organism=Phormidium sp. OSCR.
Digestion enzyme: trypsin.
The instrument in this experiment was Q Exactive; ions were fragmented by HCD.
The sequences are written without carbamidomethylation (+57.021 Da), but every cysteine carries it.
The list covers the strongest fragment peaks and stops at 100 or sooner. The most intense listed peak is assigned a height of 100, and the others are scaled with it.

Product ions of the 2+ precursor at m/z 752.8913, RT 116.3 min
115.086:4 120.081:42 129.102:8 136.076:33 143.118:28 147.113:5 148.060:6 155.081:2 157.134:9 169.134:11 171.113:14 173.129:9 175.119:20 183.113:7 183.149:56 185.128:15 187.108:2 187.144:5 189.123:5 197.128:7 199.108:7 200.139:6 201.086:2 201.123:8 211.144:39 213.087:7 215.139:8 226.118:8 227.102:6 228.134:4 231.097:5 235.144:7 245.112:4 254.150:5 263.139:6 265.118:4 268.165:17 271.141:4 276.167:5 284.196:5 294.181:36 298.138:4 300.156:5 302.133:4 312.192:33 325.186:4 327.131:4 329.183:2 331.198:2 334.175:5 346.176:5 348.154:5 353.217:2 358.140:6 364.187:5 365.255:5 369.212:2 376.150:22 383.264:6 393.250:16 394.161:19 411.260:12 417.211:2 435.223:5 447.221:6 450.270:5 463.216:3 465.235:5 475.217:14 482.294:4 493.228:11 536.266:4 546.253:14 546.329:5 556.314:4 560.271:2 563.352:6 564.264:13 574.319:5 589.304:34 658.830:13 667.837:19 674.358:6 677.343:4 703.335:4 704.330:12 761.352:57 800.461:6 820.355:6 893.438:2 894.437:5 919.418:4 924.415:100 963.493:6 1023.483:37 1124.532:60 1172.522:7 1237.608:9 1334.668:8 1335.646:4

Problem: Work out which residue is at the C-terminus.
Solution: The residue is arginine (R).

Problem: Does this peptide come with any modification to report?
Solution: The answer is no.

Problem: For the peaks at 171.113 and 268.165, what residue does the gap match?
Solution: The gap amounts to 97.052; the matching residue is proline (P) at residue mass 97.053.

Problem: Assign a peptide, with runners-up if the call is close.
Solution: GIPLTVYGDGQQTR - 0.99

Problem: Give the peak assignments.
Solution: immonium Y (136.076), a2 (143.118), b2 (171.113), internal TV-CO (173.129), y1 (175.119), internal TV-H2O (183.113), internal IP-CO (183.149), internal LT-CO (187.144), internal LT-H2O (197.128), internal TV (201.123), internal IP (211.144), internal LT (215.139), internal VY-CO (235.144), internal VY (263.139), b3 (268.165), y2 (276.167), internal PLT-H2O (294.181), internal PLT (312.192), internal TVY-H2O (346.176), internal TVY (364.187), internal PLTV (411.260), b5 (482.294), b6-H2O (563.352), internal PLTVY (574.319), y5 (589.304), y12-H2O^2 (658.830), y12^2 (667.837), y6 (704.330), y7 (761.352), y8 (924.415), y9 (1023.483), y10 (1124.532), y11 (1237.608), y12 (1334.668)

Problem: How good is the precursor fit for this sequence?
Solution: The expected m/z is 752.8914, making the error -0.1 ppm.

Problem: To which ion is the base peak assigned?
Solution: m/z 924.415 is labelled y8, which refers to the last 8 residues (YGDGQQTR), charge 1+.

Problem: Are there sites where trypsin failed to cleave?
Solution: No.

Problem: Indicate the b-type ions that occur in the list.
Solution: b2, b3 and b5.